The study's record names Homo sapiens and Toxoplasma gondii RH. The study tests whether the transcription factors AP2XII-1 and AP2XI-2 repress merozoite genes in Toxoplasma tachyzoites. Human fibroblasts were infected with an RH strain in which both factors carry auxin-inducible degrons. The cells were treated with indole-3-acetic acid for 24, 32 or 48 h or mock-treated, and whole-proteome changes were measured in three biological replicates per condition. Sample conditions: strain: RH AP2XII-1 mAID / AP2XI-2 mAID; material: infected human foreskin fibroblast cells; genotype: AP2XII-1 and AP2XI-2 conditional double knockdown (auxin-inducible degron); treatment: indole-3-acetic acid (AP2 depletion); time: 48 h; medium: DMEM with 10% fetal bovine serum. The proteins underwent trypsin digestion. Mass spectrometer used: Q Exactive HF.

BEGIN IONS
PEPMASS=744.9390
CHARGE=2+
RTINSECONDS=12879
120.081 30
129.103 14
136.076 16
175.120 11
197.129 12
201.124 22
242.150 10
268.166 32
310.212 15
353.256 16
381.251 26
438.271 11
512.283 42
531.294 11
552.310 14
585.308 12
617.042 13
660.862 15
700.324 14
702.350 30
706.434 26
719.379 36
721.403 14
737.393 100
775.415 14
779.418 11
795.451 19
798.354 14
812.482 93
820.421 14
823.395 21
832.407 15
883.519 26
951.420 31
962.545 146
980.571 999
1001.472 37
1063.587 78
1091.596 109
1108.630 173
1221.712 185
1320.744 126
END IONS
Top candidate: APVLQPAPWLQLR
P(correct): 99%
Not ruled out: n/a
Chemical formula: C71H113N19O16
Monoisotopic mass: 1487.8613 Da
Error: +1.5 ppm
Share of listed intensity explained: 65%
Bond coverage: 6 of 12
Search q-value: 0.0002
Protein: Transmembrane protein (BN1205_039300, B6KPA4)
Residues: 152-164
Species: Toxoplasma gondii
Measured neutral mass: 1487.863 Da
Order not shown by the fragments: A1-V3, P8-L12
Interpreted peaks: y(1) (175.120); int PV (197.129); int LQ (242.150); b(3) (268.166); int PVL (310.212); a(4) (353.256); b(4) (381.251); int PVLQ (438.271); y(6)-NH3 (795.451); y(6) (812.482); y(7) (883.519); y(8) (980.571); y(9)-NH3 (1091.596); y(9) (1108.630); y(10) (1221.712)